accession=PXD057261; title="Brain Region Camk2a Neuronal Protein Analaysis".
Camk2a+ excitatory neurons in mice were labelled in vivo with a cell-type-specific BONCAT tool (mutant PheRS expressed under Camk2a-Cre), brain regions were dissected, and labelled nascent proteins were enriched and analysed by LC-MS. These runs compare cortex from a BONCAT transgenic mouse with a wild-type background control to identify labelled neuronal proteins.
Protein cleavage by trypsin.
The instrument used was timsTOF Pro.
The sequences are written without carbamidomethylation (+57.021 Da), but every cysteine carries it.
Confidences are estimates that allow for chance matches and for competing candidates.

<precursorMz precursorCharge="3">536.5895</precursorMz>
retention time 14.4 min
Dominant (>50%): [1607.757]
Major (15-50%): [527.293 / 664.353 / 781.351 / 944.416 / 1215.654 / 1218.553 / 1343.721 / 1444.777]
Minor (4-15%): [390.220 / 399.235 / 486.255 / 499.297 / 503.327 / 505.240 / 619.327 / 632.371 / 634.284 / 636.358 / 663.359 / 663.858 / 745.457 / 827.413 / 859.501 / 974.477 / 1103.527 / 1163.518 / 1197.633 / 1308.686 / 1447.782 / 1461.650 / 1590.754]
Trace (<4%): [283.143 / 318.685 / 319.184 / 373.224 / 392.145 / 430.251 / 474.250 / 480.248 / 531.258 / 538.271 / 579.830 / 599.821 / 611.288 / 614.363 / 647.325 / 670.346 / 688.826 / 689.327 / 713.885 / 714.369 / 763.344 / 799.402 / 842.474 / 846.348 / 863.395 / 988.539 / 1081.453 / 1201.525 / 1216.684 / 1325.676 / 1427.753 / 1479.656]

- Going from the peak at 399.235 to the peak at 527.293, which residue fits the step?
  A difference of 128.058 is observed; it matches glutamine (Q), residue mass 128.059.

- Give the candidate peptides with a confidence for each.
  RIEQHYFEDWGK
Est. probability: 99%

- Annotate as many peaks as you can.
  * 1607.757 = precursor
* 664.353 = b5
* 1218.553 = b9
* 527.293 = b4
* 781.351 = y6
* 944.416 = y7
* 827.413 = b6
* 1461.650 = b11
* 1103.527 = b8
* 636.358 = a5
* 634.284 = y5
* 974.477 = b7
* 399.235 = b3
* 499.297 = a4
* 505.240 = y4
* 1201.525 = b9-NH3
* 392.145 = internal FED
* 647.325 = b5-NH3
* 763.344 = y6-H2O

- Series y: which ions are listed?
  y4, y5, y6 and y7.